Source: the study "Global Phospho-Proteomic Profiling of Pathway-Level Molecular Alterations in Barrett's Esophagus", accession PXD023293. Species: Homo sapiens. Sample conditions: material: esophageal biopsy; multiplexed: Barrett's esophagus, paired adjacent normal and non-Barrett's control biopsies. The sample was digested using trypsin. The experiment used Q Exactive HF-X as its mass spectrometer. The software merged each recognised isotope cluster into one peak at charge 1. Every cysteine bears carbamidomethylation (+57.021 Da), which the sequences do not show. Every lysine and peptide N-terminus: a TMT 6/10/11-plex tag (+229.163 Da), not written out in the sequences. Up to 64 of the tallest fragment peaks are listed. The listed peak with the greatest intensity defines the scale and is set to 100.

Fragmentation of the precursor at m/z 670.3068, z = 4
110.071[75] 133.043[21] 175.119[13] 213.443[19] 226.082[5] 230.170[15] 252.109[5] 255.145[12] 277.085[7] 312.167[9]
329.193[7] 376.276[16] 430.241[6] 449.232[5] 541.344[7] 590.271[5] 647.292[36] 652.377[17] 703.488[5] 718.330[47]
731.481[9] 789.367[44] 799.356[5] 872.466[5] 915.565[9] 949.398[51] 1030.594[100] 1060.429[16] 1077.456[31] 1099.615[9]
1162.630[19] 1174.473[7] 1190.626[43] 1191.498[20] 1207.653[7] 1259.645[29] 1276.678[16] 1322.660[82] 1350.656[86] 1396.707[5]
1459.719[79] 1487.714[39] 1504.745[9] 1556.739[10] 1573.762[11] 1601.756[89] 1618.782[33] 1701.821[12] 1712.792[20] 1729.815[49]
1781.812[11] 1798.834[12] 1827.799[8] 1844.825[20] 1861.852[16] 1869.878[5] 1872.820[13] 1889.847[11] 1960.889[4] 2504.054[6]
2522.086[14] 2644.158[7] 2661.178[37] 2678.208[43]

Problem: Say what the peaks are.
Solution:
175.12: y1 +R
329.19: y3 +GP
430.24: y4 +T
590.27: y5 +C
647.29: y6 +G
718.33: y7 +A
789.37: y8 +A
949.40: y9 +C
1077.46: y10 +Q
1191.50: y11 +N
731.48: b3 +GKS
915.57: b5 +PS
1030.59: b6 +D
1190.63: b7 +C
1350.66: b8 +C
1487.71: b9 +H
1601.76: b10 +N
1729.82: b11 +Q
1889.85: b12 +C
1960.89: b13 +A
255.15: y2-17
312.17: y3-17
1060.43: y10-17
1174.47: y11-17
1712.79: b11-17
1872.82: b12-17
703.49: a3
1162.63: a7
1322.66: a8
1459.72: a9
1573.76: a10
1701.82: a11
1861.85: a12
2678.21: precursor
252.11: internal HN
110.07: imm H
133.04: imm C(cam)
230.17: tag ion

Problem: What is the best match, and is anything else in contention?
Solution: GKSPSDCCHNQCAAGCTGPR, very high, 99%

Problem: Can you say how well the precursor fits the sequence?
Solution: Expected m/z 670.3069; deviation -0.1 ppm.